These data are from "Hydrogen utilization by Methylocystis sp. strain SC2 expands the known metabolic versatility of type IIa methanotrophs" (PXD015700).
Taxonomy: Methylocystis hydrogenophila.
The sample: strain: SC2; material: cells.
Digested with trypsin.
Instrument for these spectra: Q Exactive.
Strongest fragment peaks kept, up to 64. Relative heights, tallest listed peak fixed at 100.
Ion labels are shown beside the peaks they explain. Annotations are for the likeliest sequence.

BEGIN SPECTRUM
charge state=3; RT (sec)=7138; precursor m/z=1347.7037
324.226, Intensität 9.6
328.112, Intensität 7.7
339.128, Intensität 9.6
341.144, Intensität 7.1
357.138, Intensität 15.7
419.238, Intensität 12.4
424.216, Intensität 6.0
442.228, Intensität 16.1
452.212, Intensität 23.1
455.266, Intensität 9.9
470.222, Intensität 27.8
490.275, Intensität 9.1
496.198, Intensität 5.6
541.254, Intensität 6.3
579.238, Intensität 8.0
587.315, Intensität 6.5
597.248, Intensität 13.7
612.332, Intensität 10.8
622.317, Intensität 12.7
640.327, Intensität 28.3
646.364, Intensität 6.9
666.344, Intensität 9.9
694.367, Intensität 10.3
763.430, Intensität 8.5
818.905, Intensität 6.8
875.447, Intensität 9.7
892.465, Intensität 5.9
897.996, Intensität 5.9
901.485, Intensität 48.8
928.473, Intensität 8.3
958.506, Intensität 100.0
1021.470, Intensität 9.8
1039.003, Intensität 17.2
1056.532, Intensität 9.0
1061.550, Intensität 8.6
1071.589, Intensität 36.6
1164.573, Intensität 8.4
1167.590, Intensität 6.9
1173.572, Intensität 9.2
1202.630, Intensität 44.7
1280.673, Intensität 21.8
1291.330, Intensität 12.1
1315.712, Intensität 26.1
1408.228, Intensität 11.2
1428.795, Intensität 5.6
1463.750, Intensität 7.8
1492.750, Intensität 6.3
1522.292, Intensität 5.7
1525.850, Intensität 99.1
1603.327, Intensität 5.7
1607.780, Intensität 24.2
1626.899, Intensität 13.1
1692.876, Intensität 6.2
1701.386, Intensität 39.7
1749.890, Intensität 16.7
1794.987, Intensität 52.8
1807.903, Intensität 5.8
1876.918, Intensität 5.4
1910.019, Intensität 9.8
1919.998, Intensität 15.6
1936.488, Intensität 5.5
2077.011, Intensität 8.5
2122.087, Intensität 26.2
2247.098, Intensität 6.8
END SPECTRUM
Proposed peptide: unknown
Measured neutral mass: 4040.089 Da